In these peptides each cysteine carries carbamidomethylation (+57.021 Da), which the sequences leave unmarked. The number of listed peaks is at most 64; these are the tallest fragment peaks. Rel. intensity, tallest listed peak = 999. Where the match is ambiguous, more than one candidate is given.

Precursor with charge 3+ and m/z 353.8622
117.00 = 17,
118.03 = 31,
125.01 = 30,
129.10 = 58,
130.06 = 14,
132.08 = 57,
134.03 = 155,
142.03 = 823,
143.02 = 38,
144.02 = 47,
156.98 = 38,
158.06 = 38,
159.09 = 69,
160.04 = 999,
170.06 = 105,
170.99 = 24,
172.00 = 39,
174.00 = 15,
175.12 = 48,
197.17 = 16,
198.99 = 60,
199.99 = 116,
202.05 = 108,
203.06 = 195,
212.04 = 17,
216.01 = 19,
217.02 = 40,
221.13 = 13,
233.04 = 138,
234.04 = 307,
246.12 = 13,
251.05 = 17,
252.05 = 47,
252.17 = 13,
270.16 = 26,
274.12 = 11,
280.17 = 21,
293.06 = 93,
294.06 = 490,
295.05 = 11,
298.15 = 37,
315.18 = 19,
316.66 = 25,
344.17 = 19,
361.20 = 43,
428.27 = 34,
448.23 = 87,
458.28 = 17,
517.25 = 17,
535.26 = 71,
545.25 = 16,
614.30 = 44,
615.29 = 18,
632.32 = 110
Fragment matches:
* 159.09 = W immonium
* 175.12 = y1
* 298.15 = b2-NH3
* 315.18 = b2
* 316.66 = y5^2+
* 344.17 = y2-NH3
* 361.20 = y2
* 428.27 = b3
* 448.23 = y3
* 517.25 = y4-H2O
* 535.26 = y4
* 614.30 = y5-H2O
* 615.29 = y5-NH3
* 632.32 = y5
Sequence: WKIPSSWR [probable]
Mods: none | Formula: C51H74N14O11 | Matched intensity: 13% | Bond coverage: 6 of 7 | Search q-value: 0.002 | Source protein: Proteasome assembly chaperone 2 (PSMG2, Q969U7) | Location: 245-252

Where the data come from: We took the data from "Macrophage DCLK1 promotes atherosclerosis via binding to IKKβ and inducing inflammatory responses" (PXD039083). The sample material stems from Homo sapiens. Conditions of this sample: strain: HEK293T; material: cell lysate immunoprecipitate; genotype: Flag-DCLK1 overexpression; extract: co-immunoprecipitation. Peptides were produced with trypsin as the protease. Spectra were acquired by HCD fragmentation; the instrument was Q Exactive Plus.